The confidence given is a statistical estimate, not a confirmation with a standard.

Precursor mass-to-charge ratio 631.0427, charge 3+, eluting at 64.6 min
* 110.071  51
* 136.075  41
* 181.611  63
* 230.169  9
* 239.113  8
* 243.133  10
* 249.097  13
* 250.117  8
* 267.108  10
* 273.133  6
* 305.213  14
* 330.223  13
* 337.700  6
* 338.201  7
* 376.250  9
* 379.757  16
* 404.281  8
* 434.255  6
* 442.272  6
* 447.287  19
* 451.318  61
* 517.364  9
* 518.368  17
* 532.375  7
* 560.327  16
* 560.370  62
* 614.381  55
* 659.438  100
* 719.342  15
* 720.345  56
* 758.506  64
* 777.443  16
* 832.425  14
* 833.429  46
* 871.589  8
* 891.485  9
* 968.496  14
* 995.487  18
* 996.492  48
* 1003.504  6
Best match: (tmtpro)-AALVVLENYYK(tmtpro) (prob. 0.99)
Mods: a TMTpro tag on the N-terminus and a TMTpro tag on K11; Chemical formula: C77[13C]14H145N15[15N]4O23; Theoretical neutral mass: 1890.1112 Da; Precursor error: -2.6 ppm; Intensity explained: 50%; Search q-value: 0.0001; Organism: Homo sapiens; Neutral mass: 1890.106 Da
Marked peaks: {"imm Y": 136.075, "internal LE": 243.133, "cleaved tag": 305.213, "b(1)": 376.250, "b(2)": 447.287, "y(1)": 451.318, "a(3)": 532.375, "b(3)": 560.370, "y(2)": 614.381, "b(4)": 659.438, "b(5)": 758.506, "y(3)": 777.443, "b(6)": 871.589, "y(4)": 891.485, "y(5)-NH3": 1003.504}

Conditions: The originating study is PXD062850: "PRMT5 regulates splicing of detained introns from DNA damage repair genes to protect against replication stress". Source organism: Homo sapiens. Sample details: material: Merkel cell carcinoma cells. The digestion used trypsin. How were the spectra acquired? On Orbitrap Eclipse, using HCD.